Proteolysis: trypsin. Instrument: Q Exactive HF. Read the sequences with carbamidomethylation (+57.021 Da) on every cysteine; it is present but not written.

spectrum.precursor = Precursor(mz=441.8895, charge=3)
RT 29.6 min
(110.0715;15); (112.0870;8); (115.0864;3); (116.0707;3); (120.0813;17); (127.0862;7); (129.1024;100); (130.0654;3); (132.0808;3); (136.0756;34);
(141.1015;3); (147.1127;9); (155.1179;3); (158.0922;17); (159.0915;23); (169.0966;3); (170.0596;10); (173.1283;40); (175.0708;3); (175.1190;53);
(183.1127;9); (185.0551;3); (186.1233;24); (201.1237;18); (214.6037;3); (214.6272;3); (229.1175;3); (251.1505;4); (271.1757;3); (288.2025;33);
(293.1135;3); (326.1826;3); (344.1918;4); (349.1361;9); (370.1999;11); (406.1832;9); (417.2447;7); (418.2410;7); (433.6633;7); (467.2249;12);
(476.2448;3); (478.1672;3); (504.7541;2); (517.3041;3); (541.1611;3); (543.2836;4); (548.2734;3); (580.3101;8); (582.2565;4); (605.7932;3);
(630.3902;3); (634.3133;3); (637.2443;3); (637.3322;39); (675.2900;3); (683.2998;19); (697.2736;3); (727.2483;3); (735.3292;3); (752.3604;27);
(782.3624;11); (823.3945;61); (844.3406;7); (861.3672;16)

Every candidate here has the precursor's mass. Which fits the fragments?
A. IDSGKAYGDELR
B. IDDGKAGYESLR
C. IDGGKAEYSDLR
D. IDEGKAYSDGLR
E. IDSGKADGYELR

Result: E, IDSGKADGYELR. b and y ions that find a matching peak: 10 for A, 5 for B, 6 for C, 6 for D and 12 for E.

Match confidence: confident
Peak identities: 175.1190 y1, 288.2025 y2, 417.2447 y3, 580.3101 y4, 637.3322 y5, 752.3604 y6, 823.3945 y7, 476.2448 y8^2, 504.7541 y9^2, 548.2734 y10^2, 605.7932 y11^2, 229.1175 b2, 158.0922 y1-NH3, 271.1757 y2-NH3, 735.3292 y6-NH3, 201.1237 a2, 186.1233 GK internal, 293.1135 YE internal, 344.1918 SGKA internal, 112.0870 Imm-R-NH3, 136.0756 Imm-Y